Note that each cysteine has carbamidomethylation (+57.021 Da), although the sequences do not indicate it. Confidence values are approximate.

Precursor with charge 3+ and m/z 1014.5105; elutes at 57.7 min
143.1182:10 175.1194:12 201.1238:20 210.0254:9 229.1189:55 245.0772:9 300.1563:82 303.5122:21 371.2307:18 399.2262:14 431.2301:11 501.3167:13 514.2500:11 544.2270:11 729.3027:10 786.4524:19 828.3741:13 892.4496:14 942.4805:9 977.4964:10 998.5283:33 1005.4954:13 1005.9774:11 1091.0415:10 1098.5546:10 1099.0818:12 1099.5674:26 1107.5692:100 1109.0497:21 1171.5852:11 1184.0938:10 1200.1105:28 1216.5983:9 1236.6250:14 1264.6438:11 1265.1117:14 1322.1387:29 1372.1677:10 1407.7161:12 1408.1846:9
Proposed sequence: VEAVDEGQPYAVVVDYAHTPDGLDNVLR
Estimated confidence: 99%
Monoisotopic mass: 3040.4778 Da
Precursor error: +10.5 ppm
Matched intensity: 74%
Cleavages seen: 15 of 27
Source protein: UDP-N-acetylmuramoyl-L-alanyl-D-glutamate--2,6-diaminopimelate ligase (murE, A0ABT6TI97)
Protein positions: 338-365
Order not shown by the fragments: V1-E2, P9-Y10, A11-V12, V13-A17, P20-D21, G22-D24, N25-L27
Fragment annotation: 1107.5692: y20++; 300.1563: b3; 229.1189: b2; 998.5283: y9; 1322.1387: y24++; 1200.1105: y22++; 1099.5674: y10; 201.1238: a2; 786.4524: y7; 371.2307: a4; 1236.6250: y11; 892.4496: y16++; 399.2262: b4; 501.3167: y4; 828.3741: b8; 175.1194: y1; 1264.6438: y23++; 1171.5852: y21++; 431.2301: int(PYAV); 514.2500: b5; 977.4964: y18++; 1098.5546: y20-H2O++; 245.0772: int(DE)

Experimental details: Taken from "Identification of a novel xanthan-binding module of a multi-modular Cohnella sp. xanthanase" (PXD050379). The biological source of the sample is Cohnella sp. Conditions of this sample: strain: 56 VKM B-36720; genome: JAZDQE000000000; material: culture supernatant (secretome); extract: in-gel tryptic digest. Protein digestion was performed with trypsin. Spectra from Q Exactive HF, fragmentation method HCD.